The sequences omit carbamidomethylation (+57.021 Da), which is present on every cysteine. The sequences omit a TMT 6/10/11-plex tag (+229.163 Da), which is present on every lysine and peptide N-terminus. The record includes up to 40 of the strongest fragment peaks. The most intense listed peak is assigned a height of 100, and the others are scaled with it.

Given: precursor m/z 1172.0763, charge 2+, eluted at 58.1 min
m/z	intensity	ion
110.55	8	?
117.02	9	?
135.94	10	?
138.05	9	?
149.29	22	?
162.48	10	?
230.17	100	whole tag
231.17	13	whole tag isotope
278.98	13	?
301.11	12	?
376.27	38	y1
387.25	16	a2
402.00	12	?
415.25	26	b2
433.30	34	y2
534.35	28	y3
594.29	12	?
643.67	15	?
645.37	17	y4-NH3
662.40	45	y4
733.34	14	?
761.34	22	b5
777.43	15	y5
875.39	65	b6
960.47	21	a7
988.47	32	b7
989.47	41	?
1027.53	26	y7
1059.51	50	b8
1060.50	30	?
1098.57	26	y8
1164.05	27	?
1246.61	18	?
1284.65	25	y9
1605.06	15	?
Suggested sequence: GQCGENLAWASYDQTGK
Conf.: 99%
Mods: only the fixed ones | Error: +0.6 ppm | Bonds covered: 12 of 16 | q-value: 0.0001 | Stretches of unproven order: G1-Q2, C3-E5, S11-Y12

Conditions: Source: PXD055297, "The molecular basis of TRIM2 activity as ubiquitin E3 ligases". The study's record names Homo sapiens and Mus musculus. Sample conditions: method: TMT isobaric labelling, high pH reversed-phase fractionation, nanoLC-MS/MS DDA; fraction: fraction 11. Proteins were subjected to digestion with trypsin. Fragmentation by HCD.